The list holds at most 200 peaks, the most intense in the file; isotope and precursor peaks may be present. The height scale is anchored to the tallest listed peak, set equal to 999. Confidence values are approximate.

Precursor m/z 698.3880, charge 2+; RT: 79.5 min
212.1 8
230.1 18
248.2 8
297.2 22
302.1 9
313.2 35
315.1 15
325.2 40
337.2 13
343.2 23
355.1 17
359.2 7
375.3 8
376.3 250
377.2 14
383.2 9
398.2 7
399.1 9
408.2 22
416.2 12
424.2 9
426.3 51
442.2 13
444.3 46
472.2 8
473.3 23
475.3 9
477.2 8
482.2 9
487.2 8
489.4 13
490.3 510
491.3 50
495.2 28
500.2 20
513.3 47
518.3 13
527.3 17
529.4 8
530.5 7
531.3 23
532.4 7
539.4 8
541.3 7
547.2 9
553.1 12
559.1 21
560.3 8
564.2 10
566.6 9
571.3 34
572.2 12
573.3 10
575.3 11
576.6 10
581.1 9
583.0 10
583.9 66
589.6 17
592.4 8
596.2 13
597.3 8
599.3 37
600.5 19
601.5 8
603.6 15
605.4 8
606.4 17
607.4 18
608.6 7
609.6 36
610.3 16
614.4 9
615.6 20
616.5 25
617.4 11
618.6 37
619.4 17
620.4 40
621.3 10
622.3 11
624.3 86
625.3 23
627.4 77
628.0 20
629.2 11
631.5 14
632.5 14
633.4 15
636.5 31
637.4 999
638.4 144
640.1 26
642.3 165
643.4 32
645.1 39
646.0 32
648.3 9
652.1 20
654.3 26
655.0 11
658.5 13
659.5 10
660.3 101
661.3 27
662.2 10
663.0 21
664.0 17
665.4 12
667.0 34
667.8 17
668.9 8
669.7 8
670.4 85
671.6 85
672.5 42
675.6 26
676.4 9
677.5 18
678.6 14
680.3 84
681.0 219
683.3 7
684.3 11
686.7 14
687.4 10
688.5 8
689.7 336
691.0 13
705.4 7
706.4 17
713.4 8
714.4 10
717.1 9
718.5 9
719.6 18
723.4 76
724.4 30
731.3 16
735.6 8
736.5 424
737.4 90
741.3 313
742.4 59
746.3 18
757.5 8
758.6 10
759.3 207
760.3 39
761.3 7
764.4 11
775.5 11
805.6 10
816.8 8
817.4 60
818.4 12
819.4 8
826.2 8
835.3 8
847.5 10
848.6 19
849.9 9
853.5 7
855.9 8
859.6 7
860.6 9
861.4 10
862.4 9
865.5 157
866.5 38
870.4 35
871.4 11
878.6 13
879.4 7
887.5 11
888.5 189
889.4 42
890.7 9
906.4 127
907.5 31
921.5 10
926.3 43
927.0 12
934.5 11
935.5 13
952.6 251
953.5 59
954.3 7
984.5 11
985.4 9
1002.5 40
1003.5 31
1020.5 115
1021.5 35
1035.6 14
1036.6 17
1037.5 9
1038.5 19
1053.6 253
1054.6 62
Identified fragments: 376.3 y1, 490.3 y2, 637.4 y3, 736.5 y4, 865.5 y5, 952.6 y6, 1053.6 y7, 627.4 y9++, 343.2 b4, 444.3 b5, 531.3 b6, 660.3 b7, 759.3 b8, 906.4 b9, 1020.5 b10, 620.4 y3-NH3, 325.2 b4-H2O, 426.3 b5-H2O, 513.3 b6-H2O, 642.3 b7-H2O, 741.3 b8-H2O, 888.5 b9-H2O, 1002.5 b10-H2O, 689.7 prec-H2O++, 377.2 y1 isotope, 491.3 y2 isotope, 532.4 b6 isotope, 621.3 y3-NH3 isotope, 638.4 y3 isotope, 643.4 b7-H2O isotope, 661.3 b7 isotope, 737.4 y4 isotope, 742.4 b8-H2O isotope, 760.3 b8 isotope, 866.5 y5 isotope, 889.4 b9-H2O isotope, 907.5 b9 isotope, 953.5 y6 isotope, 1021.5 b10 isotope, 1054.6 y7 isotope
Best match: AASITSEVFNK[TMT6plex], 99%
PTMs: a TMT 6/10/11-plex tag on K11
Formula: C59[13C]4H103N14[15N]O20
Calculated monoisotopic mass: 1394.7608 Da
Error: +0.4 ppm
Explained intensity: 65%
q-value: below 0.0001
From protein: FACT complex subunit SPT16 (SUPT16H, Q9Y5B9)
Protein's organism: Homo sapiens
Measured neutral mass: 1394.761 Da
Order not fixed by the main ion series: S3-I4

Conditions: The sample comes from Homo sapiens. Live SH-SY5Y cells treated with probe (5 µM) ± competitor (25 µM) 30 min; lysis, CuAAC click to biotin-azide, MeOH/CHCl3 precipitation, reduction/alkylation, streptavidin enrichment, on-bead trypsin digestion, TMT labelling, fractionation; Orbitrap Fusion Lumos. Recorded for this sample: strain: SH-SY5Y; material: cell lysate; extract: streptavidin enrichment of probe-labelled proteins. The digest was prepared with trypsin. Acquisition: CID on Orbitrap Fusion Lumos. Fragments were measured at unit resolution, so match them within 0.5 m/z.